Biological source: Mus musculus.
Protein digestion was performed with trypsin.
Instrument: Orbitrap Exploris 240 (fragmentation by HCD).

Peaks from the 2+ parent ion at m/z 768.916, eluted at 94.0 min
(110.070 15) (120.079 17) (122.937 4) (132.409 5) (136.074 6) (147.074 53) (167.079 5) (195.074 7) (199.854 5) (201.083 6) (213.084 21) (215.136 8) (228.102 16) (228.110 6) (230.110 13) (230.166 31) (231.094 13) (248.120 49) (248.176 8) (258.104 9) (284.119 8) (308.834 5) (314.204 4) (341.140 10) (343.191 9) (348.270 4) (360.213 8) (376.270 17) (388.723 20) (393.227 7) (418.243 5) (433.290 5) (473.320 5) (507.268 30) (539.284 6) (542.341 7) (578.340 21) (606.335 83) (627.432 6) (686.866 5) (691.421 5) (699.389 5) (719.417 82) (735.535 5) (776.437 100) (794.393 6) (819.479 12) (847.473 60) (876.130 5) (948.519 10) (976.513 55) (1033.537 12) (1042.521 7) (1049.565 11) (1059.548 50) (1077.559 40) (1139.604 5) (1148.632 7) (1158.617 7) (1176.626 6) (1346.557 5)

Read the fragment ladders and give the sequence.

Precursor (2+) at m/z 768.916: neutral mass 1535.817 Da.

Stepping through the b ions from the N-terminus, beginning from a proton (1.007):
b1 393.227: +392.220 = Y with the terminal +229.16
b2 507.268: +114.041 = N
b3 606.335: +99.067 = V
b4 719.417: +113.082 = L/I
b5 776.437: +57.020 = G
b6 847.473: +71.036 = A
b7 976.513: +129.040 = E
b8 1077.559: +101.046 = T
b9 1176.626: +99.067 = V
MH+ minus water minus the last b ion: 342.19 = a gap consistent with R + W

Result: (tmt)-YNVLGAETV(342.19 Da), incomplete where a mass is shown. Leu and Ile weigh the same, so both are written L.

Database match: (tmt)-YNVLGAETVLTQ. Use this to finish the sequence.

- LTQ: calculated 342.190, observed 342.19
Its calculated mass is 1535.840 Da, and the precursor gives 1535.817.

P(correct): 99%
What each peak is:
* 147.074 = y1+
* 248.120 = y2+
* 393.227 = b1+
* 507.268 = b2+
* 606.335 = b3+
* 719.417 = b4+
* 776.437 = b5+
* 847.473 = b6+
* 976.513 = b7+
* 1077.559 = b8+
* 1176.626 = b9+
* 230.110 = y2-H2O+
* 231.094 = y2-NH3+
* 343.191 = y3-H2O+
* 1059.548 = b8-H2O+
* 1158.617 = b9-H2O+
* 578.340 = a3+
* 691.421 = a4+
* 819.479 = a6+
* 948.519 = a7+
* 1049.565 = a8+
* 1148.632 = a9+
* 201.083 = internal AE
* 215.136 = internal LT
* 258.104 = internal GAE
* 314.204 = internal TVL
* 136.074 = imm Y
* 230.166 = tag ion